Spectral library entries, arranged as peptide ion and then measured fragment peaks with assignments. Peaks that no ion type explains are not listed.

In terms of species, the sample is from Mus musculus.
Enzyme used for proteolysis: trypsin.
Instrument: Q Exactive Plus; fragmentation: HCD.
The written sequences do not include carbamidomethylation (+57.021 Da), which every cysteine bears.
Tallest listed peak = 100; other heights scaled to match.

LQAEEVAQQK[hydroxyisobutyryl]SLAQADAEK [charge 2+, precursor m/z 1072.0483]
add_peak(101.071, 9) <imm. Q>
add_peak(129.103, 12) <y1-H2O>
add_peak(147.113, 19) <y1>
add_peak(173.093, 12) <int AE-CO>
add_peak(183.077, 10) <int AE-H2O>
add_peak(200.104, 39) <int QA>
add_peak(201.088, 42) <int AE>
add_peak(225.124, 29) <b2-NH3>
add_peak(241.083, 14) <int EE-H2O>
add_peak(242.151, 100) <b2>
add_peak(257.125, 9) <int QQ>
add_peak(258.146, 13) <y2-H2O>
add_peak(259.093, 24) <int EE>
add_peak(276.157, 13) <y2>
add_peak(311.138, 10) <int QAE-H2O>
add_peak(312.120, 15) <int AEE-H2O>
add_peak(313.188, 53) <b3>
add_peak(328.162, 12) <int AQQ>
add_peak(329.146, 19) <int QAE>
add_peak(330.130, 54) <int AEE>
add_peak(340.149, 11) <int EEV-H2O>
add_peak(343.200, 11) <int QK[hydroxyisobutyryl]>
add_peak(347.193, 30) <y3>
add_peak(358.163, 13) <int EEV>
add_peak(386.167, 11) <int AQAD>
add_peak(424.219, 9) <b4-H2O>
add_peak(429.200, 24) <int AEEV>
add_peak(442.230, 21) <b4>
add_peak(458.187, 19) <int QAEE>
add_peak(462.220, 32) <y4>
add_peak(471.257, 14) <int QQK[hydroxyisobutyryl]>
add_peak(533.258, 60) <y5>
add_peak(543.278, 11) <a5>
add_peak(553.258, 10) <b5-H2O>
add_peak(571.274, 15) <b5>
add_peak(643.306, 13) <y6-H2O>
add_peak(644.294, 22) <y6-NH3>
add_peak(661.318, 44) <y6>
add_peak(670.347, 12) <b6>
add_peak(732.357, 70) <y7>
add_peak(845.438, 32) <y8>
add_peak(932.472, 73) <y9>
add_peak(1146.610, 40) <y10>
add_peak(1257.635, 20) <y11-NH3>
add_peak(1274.662, 20) <y11>
add_peak(1385.702, 19) <y12-NH3>
add_peak(1402.720, 13) <y12>
add_peak(1473.761, 33) <y13>
Probability correct: 0.90

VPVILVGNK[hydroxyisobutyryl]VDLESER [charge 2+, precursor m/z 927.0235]
add_peak(169.134, 41) <a2>
add_peak(175.119, 18) <y1>
add_peak(185.165, 14) <int VI-CO>
add_peak(197.129, 99) <b2>
add_peak(199.180, 3) <int IL-CO>
add_peak(213.161, 10) <int VI>
add_peak(227.176, 8) <int IL>
add_peak(268.204, 3) <a3>
add_peak(278.188, 4) <b3-H2O>
add_peak(296.198, 52) <b3>
add_peak(304.163, 3) <y2>
add_peak(310.213, 61) <int PVI>
add_peak(326.246, 5) <int VIL>
add_peak(329.182, 3) <int NK[hydroxyisobutyryl]>
add_peak(381.287, 20) <a4>
add_peak(386.204, 5) <int GNK[hydroxyisobutyryl]>
add_peak(391.195, 16) <y3>
add_peak(409.282, 33) <b4>
add_peak(423.298, 35) <int PVIL>
add_peak(485.274, 6) <int VGNK[hydroxyisobutyryl]>
add_peak(494.371, 12) <a5>
add_peak(520.237, 8) <y4>
add_peak(522.369, 23) <b5>
add_peak(621.440, 5) <b6>
add_peak(633.323, 40) <y5>
add_peak(748.348, 15) <y6>
add_peak(847.418, 18) <y7>
add_peak(1061.556, 10) <y8>
add_peak(1158.561, 3) <y9-NH3>
add_peak(1215.598, 6) <y10-NH3>
add_peak(1232.614, 100) <y10>
add_peak(1313.665, 3) <y11-H2O>
add_peak(1314.677, 5) <y11-H2O iso1>
add_peak(1331.688, 59) <y11>
add_peak(1444.770, 45) <y12>
add_peak(1557.860, 15) <y13>
add_peak(1656.922, 7) <y14>
Probability correct: 0.90